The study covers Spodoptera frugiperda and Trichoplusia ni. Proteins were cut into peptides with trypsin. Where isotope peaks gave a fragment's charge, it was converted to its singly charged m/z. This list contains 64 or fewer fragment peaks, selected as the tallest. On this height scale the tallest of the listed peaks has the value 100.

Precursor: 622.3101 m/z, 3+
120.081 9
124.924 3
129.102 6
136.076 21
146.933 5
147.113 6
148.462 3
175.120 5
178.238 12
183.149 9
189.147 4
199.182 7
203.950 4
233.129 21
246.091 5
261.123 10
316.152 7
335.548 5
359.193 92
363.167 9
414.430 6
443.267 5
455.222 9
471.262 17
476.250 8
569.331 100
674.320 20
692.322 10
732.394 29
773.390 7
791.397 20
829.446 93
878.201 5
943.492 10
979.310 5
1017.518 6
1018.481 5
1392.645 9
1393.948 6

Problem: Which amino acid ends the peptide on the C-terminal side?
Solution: Lysine (K).

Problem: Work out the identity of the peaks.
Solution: 147.113: y1, 359.193: y3, 569.331: y5, 732.394: y6, 829.446: y7, 943.492: y8, 363.167: b3, 476.250: b4, 692.322: b6, 791.397: b7, 129.102: y1-H2O, 674.320: b6-H2O, 773.390: b7-H2O, 233.129: int PY-CO, 246.091: int MN, 261.123: int PY, 316.152: int SEV, 471.262: int PYPL, 136.076: imm. Y

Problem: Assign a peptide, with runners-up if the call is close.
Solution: QAYLSEVMNPYPLPDK 99%